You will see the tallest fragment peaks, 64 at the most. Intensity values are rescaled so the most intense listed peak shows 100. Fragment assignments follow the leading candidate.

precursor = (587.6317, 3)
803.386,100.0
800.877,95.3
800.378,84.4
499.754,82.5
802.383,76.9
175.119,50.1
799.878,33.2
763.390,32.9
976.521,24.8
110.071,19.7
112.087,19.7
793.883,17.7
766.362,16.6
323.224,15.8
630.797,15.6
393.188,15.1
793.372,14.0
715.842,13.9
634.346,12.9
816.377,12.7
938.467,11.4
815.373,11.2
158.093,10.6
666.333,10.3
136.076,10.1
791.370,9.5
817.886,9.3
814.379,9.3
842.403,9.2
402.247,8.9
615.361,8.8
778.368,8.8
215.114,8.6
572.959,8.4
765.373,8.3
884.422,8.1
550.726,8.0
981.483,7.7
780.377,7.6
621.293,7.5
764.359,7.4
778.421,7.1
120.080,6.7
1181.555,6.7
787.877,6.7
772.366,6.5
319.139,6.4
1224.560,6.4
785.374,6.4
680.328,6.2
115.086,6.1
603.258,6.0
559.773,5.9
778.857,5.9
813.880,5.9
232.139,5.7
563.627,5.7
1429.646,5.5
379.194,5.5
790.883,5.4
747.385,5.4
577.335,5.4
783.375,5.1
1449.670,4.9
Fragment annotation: 175.119 y1 +R, 232.139 y2 +G, 402.247 y4 +AV, 615.361 y6 +NV, 778.421 y7 +Y, 976.521 y9 +PT, 621.293 y12^2 +GGE[+21.9819], 577.335 b3 +[+304.2071]-SQG, 634.346 b4 +G, 785.374 b5 +E[+21.9819], 158.093 y1-17, 215.114 y2-17, 1224.560 y12-17, 112.087 imm(R-17), 136.076 imm(Y)
Possible sequences:
1) [+304.2071]-SQGGEPTYNVAVGR + a sodium ion in place of a proton (+21.982 Da) (site open), probability 0.90
Species: Homo sapiens; Observed mass: 1759.873 Da

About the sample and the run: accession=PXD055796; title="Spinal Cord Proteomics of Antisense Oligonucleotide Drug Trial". Sample organism: Homo sapiens. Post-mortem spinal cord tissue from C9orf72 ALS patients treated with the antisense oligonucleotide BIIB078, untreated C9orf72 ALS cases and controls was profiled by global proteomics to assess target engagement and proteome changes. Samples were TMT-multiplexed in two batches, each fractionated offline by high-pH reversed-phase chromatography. Enzyme used for proteolysis: trypsin. How were the spectra acquired? On Orbitrap Astral, using HCD.